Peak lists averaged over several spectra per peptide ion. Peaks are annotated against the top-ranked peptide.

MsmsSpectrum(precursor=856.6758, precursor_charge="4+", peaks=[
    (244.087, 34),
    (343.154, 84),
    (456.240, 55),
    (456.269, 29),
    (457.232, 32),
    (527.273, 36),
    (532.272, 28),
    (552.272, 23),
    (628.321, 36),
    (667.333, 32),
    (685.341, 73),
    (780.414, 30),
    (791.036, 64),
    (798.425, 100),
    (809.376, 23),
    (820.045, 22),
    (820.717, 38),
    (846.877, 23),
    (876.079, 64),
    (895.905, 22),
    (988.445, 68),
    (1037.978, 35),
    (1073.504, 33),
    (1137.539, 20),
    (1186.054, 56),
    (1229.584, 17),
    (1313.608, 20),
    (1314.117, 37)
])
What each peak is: y16++ at 895.905; y18++ at 988.445; y19++ at 1037.978; y20++ at 1073.504; y22++ at 1137.539; y23++ at 1186.054; y23+++ at 791.036; y24+++ at 820.045; y26++ at 1313.608; y26+++ at 876.079; b2+ at 244.087; b3+ at 343.154; b4+ at 456.240; b5+ at 527.273; b6+ at 628.321; b7+ at 685.341; b8+ at 798.425; b7-H2O+ at 667.333; b8-H2O+ at 780.414; y26++ isotope at 1314.117
Matches:
1. DQVIATGLPASPGAAVGQVVFTAEDAEAW[+15.9949]HSQGK [probable]
Mods: oxidation on W29
Molecular formula: C150H231N41O51
Share of listed intensity explained: 81%
Cleavages seen: 14 of 33
Source protein: Pyruvate, phosphate dikinase 1, chloroplastic (PPDK1, P11155)
Order taken from the database: D1-Q2, P9-A10, G13-A14, G17-Q18, V19-K34

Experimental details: The sample was prepared from Zea mays. Note that fragmentation was by CID.